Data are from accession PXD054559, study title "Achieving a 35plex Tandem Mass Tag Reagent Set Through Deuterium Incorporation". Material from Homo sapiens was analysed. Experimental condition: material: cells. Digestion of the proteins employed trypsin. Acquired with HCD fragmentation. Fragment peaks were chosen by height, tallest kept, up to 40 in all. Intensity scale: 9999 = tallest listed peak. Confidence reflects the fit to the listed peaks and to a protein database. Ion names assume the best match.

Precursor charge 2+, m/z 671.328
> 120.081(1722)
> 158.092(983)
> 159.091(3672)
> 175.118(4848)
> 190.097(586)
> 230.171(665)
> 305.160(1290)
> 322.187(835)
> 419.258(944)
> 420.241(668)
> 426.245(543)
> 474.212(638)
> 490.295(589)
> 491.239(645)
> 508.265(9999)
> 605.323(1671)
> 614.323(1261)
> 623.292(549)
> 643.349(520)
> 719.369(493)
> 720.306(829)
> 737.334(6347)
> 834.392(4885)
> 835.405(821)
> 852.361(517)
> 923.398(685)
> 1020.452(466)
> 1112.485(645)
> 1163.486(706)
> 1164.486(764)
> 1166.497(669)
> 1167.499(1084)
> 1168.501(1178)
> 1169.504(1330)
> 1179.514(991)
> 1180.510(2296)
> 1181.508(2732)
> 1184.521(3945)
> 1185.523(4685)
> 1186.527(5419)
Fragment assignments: 120.081 -> Imm-F; 158.092 -> y(1)-NH3; 159.091 -> Imm-W; 175.118 -> y(1); 305.160 -> y(2)-NH3; 322.187 -> y(2); 419.258 -> b(1); 490.295 -> b(2); 491.239 -> y(3)-NH3; 508.265 -> y(3); 605.323 -> b(3); 623.292 -> y(4); 719.369 -> b(4); 720.306 -> y(5)-NH3; 737.334 -> y(5); 834.392 -> b(5); 852.361 -> y(6); 923.398 -> y(7)
Call: [TMTpro]-NADNDWFR (prob. 0.99)
Modified residues: a TMTpro tag on the N-terminus
Calculated monoisotopic mass: 1340.6434 Da
Intensity explained: 56%
Backbone bonds with an ion: 7 of 7
Protein match: Ubiquitin-fold modifier-conjugating enzyme 1 (UFC1, Q9Y3C8)
Protein positions: 48-55
Order not shown by the fragments: none